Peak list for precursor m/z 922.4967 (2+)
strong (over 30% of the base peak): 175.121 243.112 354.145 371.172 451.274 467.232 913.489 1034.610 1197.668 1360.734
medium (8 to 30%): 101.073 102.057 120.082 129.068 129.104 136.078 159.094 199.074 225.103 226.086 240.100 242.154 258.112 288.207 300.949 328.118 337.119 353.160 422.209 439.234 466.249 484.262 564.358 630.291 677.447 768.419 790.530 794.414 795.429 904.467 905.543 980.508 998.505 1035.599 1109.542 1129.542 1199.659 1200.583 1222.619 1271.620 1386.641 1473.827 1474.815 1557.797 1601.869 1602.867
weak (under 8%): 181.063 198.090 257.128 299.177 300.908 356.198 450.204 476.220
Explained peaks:
101.07 → a1
102.06 → imm. E
136.08 → imm. Y
175.12 → y1
225.10 → b2-H2O
226.09 → b2-NH3
242.15 → internal-QL
243.11 → b2
288.21 → y2
353.16 → b3-H2O
354.15 → b3-NH3
356.20 → internal-NQL
371.17 → b3
451.27 → y3
466.25 → b4-H2O
467.23 → b4-NH3
484.26 → b4
564.36 → y4
630.29 → b5-NH3
677.45 → y5
790.53 → y6
913.49 → prec-H2O(2+)
1034.61 → y8
1197.67 → y9
1360.73 → y10
1473.83 → y11
1601.87 → y12
1602.87 → y12 13C
Sequences that fit:
1) QNQLYYEDILLYLR | 0.99
Monoisotopic mass: 1842.9516 Da | Precursor mass error: +14.8 ppm | Share of listed intensity explained: 65% | Bonds covered: 11 of 13 | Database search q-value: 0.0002
Probable second peptide in the scan: ESELDAAMTEAFLFDR (2+), giving y6 768.42, y8 998.51, y10 1200.58, y11 1271.62

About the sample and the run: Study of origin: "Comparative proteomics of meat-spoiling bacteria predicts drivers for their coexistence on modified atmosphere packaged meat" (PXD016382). The sample: material: bacterial cells; medium: meat simulation medium; time: exponential growth phase. Digest: trypsin. Instrument: Q Exactive HF-X (fragmentation by HCD).